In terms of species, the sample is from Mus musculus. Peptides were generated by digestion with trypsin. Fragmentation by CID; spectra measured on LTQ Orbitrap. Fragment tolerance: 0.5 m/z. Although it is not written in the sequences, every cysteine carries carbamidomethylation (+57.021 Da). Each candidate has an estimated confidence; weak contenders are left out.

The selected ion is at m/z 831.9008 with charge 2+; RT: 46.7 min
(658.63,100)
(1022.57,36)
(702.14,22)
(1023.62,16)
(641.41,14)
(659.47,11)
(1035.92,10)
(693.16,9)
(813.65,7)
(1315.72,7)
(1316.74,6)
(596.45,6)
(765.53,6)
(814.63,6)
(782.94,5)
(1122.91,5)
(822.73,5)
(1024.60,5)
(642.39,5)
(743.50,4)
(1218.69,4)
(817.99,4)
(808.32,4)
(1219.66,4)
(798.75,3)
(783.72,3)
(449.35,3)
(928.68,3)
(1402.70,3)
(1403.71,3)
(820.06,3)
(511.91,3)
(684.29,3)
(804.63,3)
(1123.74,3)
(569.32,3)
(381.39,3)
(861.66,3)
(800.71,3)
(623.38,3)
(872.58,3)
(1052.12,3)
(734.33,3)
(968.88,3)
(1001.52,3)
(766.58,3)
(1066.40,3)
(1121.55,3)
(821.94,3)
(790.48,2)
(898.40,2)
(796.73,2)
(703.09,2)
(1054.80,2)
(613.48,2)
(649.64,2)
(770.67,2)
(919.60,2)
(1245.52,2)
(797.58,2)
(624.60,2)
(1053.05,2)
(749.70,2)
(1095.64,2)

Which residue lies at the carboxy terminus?
Arginine, symbol R.

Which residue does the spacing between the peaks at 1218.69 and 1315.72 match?
The two peaks differ by 97.03; this matches proline (P), residue mass 97.05.

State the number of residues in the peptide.
It contains 15 residues.

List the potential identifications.
PYSPPVPCPVGSSYR
Posterior probability: 0.99

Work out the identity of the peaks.
y5 569.32
y7 765.53
y9 1022.57
y9++ 511.91
y10 1121.55
y11 1218.69
y12 1315.72
y12++ 658.63
y13 1402.70
y13++ 702.14
b6 641.41
b8 898.40
y13-H2O++ 693.16
b6-H2O 623.38
a6 613.48
b6 isotope 642.39
y7 isotope 766.58
y9 isotope 1023.62
y11 isotope 1219.66
y12 isotope 1316.74
y13 isotope 1403.71

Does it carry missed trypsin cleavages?
There are none.